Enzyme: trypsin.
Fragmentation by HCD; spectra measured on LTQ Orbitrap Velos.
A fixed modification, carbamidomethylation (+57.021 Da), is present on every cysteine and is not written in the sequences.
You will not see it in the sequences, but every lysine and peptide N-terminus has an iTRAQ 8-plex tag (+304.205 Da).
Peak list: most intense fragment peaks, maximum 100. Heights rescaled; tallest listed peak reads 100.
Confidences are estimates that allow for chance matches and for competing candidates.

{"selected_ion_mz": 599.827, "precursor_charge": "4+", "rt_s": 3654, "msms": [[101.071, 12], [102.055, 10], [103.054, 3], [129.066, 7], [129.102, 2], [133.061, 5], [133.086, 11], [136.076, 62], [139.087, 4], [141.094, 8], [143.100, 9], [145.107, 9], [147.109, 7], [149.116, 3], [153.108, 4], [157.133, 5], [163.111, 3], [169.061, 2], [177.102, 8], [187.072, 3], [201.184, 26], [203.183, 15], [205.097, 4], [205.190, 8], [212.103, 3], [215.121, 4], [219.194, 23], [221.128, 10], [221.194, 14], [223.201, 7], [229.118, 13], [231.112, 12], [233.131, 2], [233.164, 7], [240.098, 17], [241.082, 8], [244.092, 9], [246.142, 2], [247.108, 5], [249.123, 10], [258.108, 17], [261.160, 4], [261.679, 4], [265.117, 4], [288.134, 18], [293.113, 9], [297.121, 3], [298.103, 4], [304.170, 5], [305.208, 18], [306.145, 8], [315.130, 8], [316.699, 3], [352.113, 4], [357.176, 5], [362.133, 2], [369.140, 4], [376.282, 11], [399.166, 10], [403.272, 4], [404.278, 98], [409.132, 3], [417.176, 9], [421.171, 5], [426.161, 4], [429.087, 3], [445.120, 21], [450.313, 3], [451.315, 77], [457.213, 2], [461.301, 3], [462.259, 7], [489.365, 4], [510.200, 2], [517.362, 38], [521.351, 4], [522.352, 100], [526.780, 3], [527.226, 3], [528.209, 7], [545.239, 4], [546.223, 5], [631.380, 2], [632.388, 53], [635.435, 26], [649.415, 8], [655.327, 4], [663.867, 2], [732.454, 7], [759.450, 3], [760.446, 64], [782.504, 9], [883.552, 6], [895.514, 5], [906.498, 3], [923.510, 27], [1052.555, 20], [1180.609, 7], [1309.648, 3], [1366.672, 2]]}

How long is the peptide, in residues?
15 amino acid residues.

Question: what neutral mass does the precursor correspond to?
First m/z − 1.00728, then × 4: 2395.279 Da.

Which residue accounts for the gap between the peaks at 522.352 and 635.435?
Difference 113.083, in line with leucine or isoleucine (L/I) (residue mass 113.084).

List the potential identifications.
#1 VLDQYEQEGFTFLAK, 99%

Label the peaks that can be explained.
522.35 -> y2, 404.28 -> b1, 451.32 -> y1, 760.45 -> b4, 136.08 -> imm(Y), 632.39 -> b3, 517.36 -> b2, 923.51 -> b5, 635.44 -> y3, 1052.56 -> b6, 305.21 -> intact tag, 288.13 -> int(GFT-H2O), 258.11 -> int(EQ), 240.10 -> int(EQ-H2O), 229.12 -> int(LD), 231.11 -> int(FT-H2O), 101.07 -> imm(Q), 376.28 -> a1, 102.06 -> imm(E), 221.13 -> int(FT-CO), 249.12 -> int(FT), 293.11 -> int(YE), 244.09 -> int(DQ), 782.50 -> y4, 315.13 -> int(QEG), 177.10 -> int(GF-CO), 306.15 -> int(GFT), 233.16 -> int(FL-CO), 732.45 -> a4, 1180.61 -> b7, 883.55 -> y5, 357.18 -> int(LDQ), 895.51 -> a5, 421.17 -> int(QYE), 261.68 -> y2^2, 489.37 -> a2, 261.16 -> int(FL), 205.10 -> int(GF), 265.12 -> int(YE-CO), 187.07 -> int(EG), 297.12 -> int(QEG-H2O), 1309.65 -> b8, 1366.67 -> b9, 169.06 -> int(EG-H2O), 663.87 -> y9-H2O^2

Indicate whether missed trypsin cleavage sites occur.
None were missed.

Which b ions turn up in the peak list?
b1, b2, b3, b4, b5, b6, b7, b8 and b9.